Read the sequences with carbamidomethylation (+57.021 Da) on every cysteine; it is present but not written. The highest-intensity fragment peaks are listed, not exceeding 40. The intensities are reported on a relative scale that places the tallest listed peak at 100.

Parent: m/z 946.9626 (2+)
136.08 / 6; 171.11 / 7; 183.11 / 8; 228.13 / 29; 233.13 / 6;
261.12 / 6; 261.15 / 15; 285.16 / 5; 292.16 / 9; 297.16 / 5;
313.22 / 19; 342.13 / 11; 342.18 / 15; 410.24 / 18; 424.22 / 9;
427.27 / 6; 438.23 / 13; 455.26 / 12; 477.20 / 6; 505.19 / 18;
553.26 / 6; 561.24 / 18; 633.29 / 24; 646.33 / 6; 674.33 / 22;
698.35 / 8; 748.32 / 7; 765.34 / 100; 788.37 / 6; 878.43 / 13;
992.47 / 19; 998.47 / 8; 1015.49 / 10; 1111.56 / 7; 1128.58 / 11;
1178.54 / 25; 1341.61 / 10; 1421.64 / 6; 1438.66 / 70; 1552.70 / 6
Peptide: LGGLNPYWNIPDEYKN
P(correct): 99%
Also possible: -
Mass error: +0.1 ppm; Explained intensity: 87%; Backbone bonds with an ion: 12 of 15; Source protein: Protein involved in gliding motility SprC (SAMN05444388_108160, A0A1M5RIS8); Position in protein: 410-425; Taxon: Flavobacterium johnsoniae; Precursor neutral mass: 1891.911 Da; Order not shown by the fragments: L1-G2, P11-D12, K15-N16
Fragment ions:
imm. Y 136.08
b2 171.11
b3 228.13
int. PY-CO 233.13
int. PY 261.12
y2 261.15
int. GLN 285.16
int. YK 292.16
int. PDE 342.13
int. GGLN 342.18
y3 424.22
a5 427.27
b5-NH3 438.23
b5 455.26
int. PDEY 505.19
y4 553.26
int. NPYW 561.24
int. PDEYK 633.29
int. PYWNI 674.33
b7-NH3 698.35
y6-NH3 748.32
y6 765.34
y7 878.43
y8 992.47
b9-NH3 998.47
b10-NH3 1111.56
b10 1128.58
y9 1178.54
y10 1341.61
y11-NH3 1421.64
y11 1438.66
y12 1552.70

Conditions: Derived from Flavobacterium johnsoniae. The digestion used trypsin. Acquired on Q Exactive Plus. Fragments with a clear isotope pattern were recalculated as singly charged ions.